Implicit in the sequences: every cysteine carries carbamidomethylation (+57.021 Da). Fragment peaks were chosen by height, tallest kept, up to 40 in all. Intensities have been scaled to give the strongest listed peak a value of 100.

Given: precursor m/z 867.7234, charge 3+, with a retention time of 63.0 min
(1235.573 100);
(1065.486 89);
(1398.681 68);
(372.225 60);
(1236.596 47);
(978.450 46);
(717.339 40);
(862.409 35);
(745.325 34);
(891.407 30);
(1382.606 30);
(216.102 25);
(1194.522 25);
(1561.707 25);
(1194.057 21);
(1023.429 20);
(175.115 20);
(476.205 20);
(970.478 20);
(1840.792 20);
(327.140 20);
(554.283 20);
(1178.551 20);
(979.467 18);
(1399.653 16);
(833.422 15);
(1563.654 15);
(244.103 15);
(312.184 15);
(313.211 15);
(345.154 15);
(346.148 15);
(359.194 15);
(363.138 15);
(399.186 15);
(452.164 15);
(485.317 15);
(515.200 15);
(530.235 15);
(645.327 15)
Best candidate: QSFEGNVFMYYGLSNFYQNHR
Posterior probability: 99%
Not ruled out: none in contention
Formula: C119H161N31O34S; Calculated mass: 2600.1543 Da; Precursor mass error: -2.3 ppm; Measured neutral mass: 2600.148 Da; Stretches of unproven order: Q1-S2, F3-M9, N15-F16, Q18-N19, H20-R21
Identified fragments: y10 = 1235.573; y8 = 1065.486; y11 = 1398.681; y7 = 978.450; y5 = 717.339; b7-NH3 = 745.325; b8-H2O = 891.407; b2 = 216.102; y12 = 1561.707; b9-NH3 = 1023.429; y4 = 554.283; y9 = 1178.551; y2 = 312.184; b3-H2O = 345.154

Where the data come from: Proteolytic enzyme: trypsin.